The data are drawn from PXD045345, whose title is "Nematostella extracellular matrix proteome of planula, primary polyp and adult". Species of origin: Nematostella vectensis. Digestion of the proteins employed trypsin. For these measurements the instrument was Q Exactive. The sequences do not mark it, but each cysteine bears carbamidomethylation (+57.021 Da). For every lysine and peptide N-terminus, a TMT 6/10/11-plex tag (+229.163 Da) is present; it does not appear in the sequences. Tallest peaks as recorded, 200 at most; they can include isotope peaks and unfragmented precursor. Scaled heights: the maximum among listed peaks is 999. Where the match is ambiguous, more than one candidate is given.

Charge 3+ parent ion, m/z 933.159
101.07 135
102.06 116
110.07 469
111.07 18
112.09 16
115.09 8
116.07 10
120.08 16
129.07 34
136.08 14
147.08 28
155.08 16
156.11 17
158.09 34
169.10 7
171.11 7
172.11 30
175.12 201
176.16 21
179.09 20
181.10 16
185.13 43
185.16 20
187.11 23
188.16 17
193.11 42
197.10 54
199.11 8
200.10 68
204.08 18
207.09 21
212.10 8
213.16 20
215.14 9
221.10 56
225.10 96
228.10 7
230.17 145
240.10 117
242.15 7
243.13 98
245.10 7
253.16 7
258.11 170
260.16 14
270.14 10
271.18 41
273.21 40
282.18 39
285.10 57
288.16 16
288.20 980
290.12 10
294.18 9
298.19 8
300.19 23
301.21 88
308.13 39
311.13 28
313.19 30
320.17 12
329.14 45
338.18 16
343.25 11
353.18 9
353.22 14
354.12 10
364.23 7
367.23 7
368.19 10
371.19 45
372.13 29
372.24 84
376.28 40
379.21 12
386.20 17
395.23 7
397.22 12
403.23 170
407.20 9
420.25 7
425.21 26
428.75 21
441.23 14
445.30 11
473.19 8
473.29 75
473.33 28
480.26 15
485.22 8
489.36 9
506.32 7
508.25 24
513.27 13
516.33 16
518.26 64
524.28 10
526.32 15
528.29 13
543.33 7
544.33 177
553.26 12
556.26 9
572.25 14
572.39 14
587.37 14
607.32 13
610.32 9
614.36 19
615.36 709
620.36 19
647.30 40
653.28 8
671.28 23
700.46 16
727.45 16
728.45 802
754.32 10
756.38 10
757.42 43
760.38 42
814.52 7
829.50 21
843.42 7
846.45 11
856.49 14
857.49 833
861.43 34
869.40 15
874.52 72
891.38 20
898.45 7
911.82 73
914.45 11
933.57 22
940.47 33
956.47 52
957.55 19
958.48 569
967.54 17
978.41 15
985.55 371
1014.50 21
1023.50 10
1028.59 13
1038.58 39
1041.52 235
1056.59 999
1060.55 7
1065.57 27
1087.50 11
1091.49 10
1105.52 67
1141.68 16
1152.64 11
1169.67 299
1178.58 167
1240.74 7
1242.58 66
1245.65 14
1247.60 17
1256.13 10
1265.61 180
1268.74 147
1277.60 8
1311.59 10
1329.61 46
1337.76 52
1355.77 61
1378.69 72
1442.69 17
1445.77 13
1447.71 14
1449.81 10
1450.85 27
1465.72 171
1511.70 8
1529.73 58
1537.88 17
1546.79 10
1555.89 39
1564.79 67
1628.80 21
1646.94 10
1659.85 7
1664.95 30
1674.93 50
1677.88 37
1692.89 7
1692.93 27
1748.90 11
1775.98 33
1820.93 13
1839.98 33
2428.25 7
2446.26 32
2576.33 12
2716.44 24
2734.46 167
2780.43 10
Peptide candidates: {"AATAALEQALVSLSHM[Oxidation]PTLEDDLR": 0.99}
Molecular formula: C117[13C]4H202N31[15N]O41S
Monoisotopic mass: 2796.4530 Da
Precursor neutral mass: 2796.455 Da
Order not fixed by the main ion series: none
Fragment annotation: 101.07 [imm(Q)]; 102.06 [imm(E)]; 110.07 [imm(H)]; 111.07 [imm(H) isotope]; 112.09 [imm(R-NH3)]; 158.09 [y1-NH3]; 169.10 [int. VS-H2O]; 171.11 [int. PT-CO]; 172.11 [int. QA-CO]; 175.12 [y1]; 181.10 [int. PT-H2O]; 185.13 [int. AL]; 185.16 [int. LV-CO]; 187.11 [int. VS]; 197.10 [int. SH-CO]; 199.11 [int. PT]; 200.10 [int. QA]; 207.09 [int. SH-H2O]; 213.16 [int. LV]; 215.14 [int. TL]; 225.10 [int. SH]; 230.17 [whole tag]; 240.10 [int. EQ-H2O]; 243.13 [int. LE]; 245.10 [int. M[Oxidation]P]; 258.11 [int. EQ]; 270.14 [int. SLS-H2O]; 271.18 [y2-NH3]; 273.21 [a1]; 282.18 [int. LVS-H2O]; 285.10 [int. HM[Oxidation]]; 288.16 [int. SLS]; 288.20 [y2]; 300.19 [int. LVS]; 301.21 [b1]; 311.13 [int. EQA-H2O]; 313.19 [int. QAL]; 320.17 [int. LSH-H2O]; 329.14 [int. EQA]; 338.18 [int. LSH]; 353.18 [int. LEQ-H2O]; 354.12 [int. SHM[Oxidation]-H2O]; 371.19 [int. LEQ]; 372.13 [int. SHM[Oxidation]]; 372.24 [b2]; 386.20 [y3-NH3]; 403.23 [y3]; 425.21 [int. SLSH]; 441.23 [int. PTLE]; 445.30 [a3]; 473.19 [int. LEDD]; 473.29 [b3]; 485.22 [int. LSHM[Oxidation]]; 516.33 [a4]; 518.26 [y4]; 526.32 [b4-H2O]; 544.33 [b4]; 553.26 [y9^2]; 556.26 [int. PTLED]; 587.37 [a5]; 615.36 [b5]; 647.30 [y5]; 700.46 [a6]; 728.45 [b6]; 760.38 [y6]; 829.50 [a7]; 843.42 [y7-H2O]; 857.49 [b7]; 861.43 [y7]; 898.45 [y16-NH3^2]; 911.82 [p-CH4SO^3]; 940.47 [y8-H2O]; 957.55 [a8]; 958.48 [y8]; 967.54 [b8-H2O]; 985.55 [b8]; 1028.59 [a9]; 1038.58 [b9-H2O]; 1041.52 [y9-CH4SO]; 1056.59 [b9]; 1087.50 [y9-H2O]; 1105.52 [y9]; 1141.68 [a10]; 1152.64 [b10-NH3]; 1169.67 [b10]; 1178.58 [y10-CH4SO]; 1240.74 [a11]; 1242.58 [y10]; 1265.61 [y11-CH4SO]; 1268.74 [b11]; 1311.59 [y11-H2O]; 1329.61 [y11]; 1337.76 [b12-H2O]; 1355.77 [b12]; 1378.69 [y12-CH4SO]; 1442.69 [y12]; 1450.85 [b13-H2O]; 1465.72 [y13-CH4SO]; 1511.70 [y13-H2O]; 1529.73 [y13]; 1537.88 [b14-H2O]; 1555.89 [b14]; 1564.79 [y14-CH4SO]; 1628.80 [y14]; 1664.95 [a15]; 1674.93 [b15-H2O]; 1677.88 [y15-CH4SO]; 1692.93 [b15]; 1775.98 [b16-CH4SO]; 1839.98 [b16]; 2446.26 [b22-CH4SO]